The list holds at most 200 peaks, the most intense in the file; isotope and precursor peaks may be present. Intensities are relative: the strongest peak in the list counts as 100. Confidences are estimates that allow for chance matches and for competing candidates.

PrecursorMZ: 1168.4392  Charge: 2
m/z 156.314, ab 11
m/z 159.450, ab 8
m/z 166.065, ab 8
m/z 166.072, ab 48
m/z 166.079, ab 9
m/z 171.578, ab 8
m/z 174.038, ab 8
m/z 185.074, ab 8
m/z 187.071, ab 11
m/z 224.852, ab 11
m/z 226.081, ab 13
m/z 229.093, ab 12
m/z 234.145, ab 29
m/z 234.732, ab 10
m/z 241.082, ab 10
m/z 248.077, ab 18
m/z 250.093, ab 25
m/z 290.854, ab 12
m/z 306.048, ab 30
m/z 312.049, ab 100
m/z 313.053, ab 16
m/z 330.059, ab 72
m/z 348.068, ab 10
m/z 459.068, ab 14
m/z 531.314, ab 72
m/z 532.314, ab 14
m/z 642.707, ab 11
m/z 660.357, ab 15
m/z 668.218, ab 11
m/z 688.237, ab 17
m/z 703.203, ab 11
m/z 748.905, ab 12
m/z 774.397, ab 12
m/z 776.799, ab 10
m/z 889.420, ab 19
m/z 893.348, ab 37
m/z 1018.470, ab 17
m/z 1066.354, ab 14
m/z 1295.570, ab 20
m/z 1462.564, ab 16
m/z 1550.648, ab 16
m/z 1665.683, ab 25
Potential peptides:
1) GEEEQDGES[Phospho]GGYEDNEPSISK 99%
Modifications: phosphorylation on S9; Chemical formula: C90H135N24O47P; Theoretical neutral mass: 2334.8649 Da; Mass error: -0.5 ppm; Bond coverage: 10 of 20; Neutral mass: 2334.864 Da; Order not shown by the fragments: G1-E2, E3-D6, G7-E8, G10-Y12, P17-I19, S20-K21
Fragment annotation: 531.314 (y5) | 234.145 (y2) | 1665.683 (y16-H3PO4) | 1295.570 (y12) | 889.420 (y8) | 1018.470 (y9) | 688.237 (b6) | 1462.564 (y13) | 1550.648 (y15-H3PO4) | 660.357 (y6) | 532.314 (y5 13C) | 774.397 (y7) | 187.071 (b2)

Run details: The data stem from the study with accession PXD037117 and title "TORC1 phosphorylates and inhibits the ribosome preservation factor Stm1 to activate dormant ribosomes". Organisms in this study: Saccharomyces cerevisiae and Homo sapiens. Sample details: extract: phosphopeptides (Fe(III)-IMAC enrichment). Instrument = Orbitrap Fusion Lumos.